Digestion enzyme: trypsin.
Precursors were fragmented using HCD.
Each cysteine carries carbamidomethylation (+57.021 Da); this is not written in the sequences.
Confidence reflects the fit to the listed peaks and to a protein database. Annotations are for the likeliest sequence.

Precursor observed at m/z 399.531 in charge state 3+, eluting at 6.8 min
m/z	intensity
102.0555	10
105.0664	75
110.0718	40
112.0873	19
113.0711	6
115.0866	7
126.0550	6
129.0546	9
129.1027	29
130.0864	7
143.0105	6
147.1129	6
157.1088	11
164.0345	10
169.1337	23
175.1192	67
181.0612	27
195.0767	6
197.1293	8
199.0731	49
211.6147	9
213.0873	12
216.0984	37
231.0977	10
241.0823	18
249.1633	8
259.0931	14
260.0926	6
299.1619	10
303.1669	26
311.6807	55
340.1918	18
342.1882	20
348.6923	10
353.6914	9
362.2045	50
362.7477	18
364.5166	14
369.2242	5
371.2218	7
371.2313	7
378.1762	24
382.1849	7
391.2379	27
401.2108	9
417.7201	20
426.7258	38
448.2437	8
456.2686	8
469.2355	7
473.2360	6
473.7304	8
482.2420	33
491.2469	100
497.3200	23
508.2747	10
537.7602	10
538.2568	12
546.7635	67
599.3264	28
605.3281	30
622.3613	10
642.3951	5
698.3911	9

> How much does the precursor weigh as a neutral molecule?
That works out to 1195.571 Da: (m/z − 1.00728) × 3.

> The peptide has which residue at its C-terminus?
Arginine, R.

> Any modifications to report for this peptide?
None.

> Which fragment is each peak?
y8(2+) 491.2469 | y1 175.1192 | y9-NH3(2+) 546.7635 | y5(2+) 311.6807 | y6(2+) 362.2045 | b2-NH3 199.0731 | imm. H 110.0718 | y7(2+) 426.7258 | b2 216.0984 | y8-H2O(2+) 482.2420 | y5-NH3 605.3281 | y5-NH3(2+) 303.1669 | y7-H2O(2+) 417.7201 | imm. R-NH3 112.0873 | int(EE-H2O) 241.0823 | int(EE) 259.0931 | int(ET-H2O) 213.0873 | y1-H2O 157.1088 | int(ET) 231.0977 | imm. E 102.0555 | y4-NH3 508.2747 | y6-NH3(2+) 353.6914 | int(PGHR) 448.2437

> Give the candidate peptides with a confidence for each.
1. SQEETPGHRR	high